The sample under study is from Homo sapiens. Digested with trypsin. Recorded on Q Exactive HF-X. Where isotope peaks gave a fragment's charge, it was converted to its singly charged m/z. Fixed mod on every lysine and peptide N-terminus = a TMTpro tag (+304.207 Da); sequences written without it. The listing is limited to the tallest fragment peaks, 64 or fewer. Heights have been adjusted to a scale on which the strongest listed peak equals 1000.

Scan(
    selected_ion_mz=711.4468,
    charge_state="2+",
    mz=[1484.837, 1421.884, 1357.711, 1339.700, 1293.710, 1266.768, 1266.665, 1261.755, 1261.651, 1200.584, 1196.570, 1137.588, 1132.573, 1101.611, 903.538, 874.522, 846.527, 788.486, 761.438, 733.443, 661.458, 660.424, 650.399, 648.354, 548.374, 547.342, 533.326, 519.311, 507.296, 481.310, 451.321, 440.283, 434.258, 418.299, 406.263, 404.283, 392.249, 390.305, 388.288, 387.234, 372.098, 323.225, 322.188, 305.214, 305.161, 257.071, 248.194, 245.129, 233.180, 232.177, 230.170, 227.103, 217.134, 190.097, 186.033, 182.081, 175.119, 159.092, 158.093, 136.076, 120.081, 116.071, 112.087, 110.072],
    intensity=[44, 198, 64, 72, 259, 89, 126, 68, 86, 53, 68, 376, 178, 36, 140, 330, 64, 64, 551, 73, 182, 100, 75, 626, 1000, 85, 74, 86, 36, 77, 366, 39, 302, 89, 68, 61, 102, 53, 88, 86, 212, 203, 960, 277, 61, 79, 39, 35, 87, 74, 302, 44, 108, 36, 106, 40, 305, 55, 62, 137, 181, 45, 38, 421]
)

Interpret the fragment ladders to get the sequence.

For precursor m/z 711.4468 and charge 2+: neutral mass 1420.879 Da.

y fragments, read from the C-terminus, starting with one water and one proton (19.018):
y1 451.321: +432.303 = K(+304.21)
y2 548.374: +97.053 = P
y3 661.458: +113.084 = L/I
What is left from the last y ion to MH+: 760.43 = a gap, not read here

In the b series, reading runs from the N-terminus and begins at a proton (1.007):
b1 434.258: +433.251 = E with the terminal +304.21
b2 533.326: +99.068 = V
b3 648.354: +115.028 = D
b4 761.438: +113.084 = L/I
b5 874.522: +113.084 = L/I
Difference between MH+ less water and the last b ion: 529.35 = perhaps K(+304.21) + P (order unknown)

With a calculated mass of 1420.879 Da, EVDLIPK is the matched peptide. Caveat: nothing in these steps tells L from I.

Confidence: 0.95
Explained peaks:
* 305.214 = intact tag
* 406.263 = a1
* 434.258 = b1
* 451.321 = y1
* 533.326 = b2
* 548.374 = y2
* 648.354 = b3
* 661.458 = y3
* 733.443 = a4
* 761.438 = b4
* 846.527 = a5
* 874.522 = b5
* 1421.884 = precursor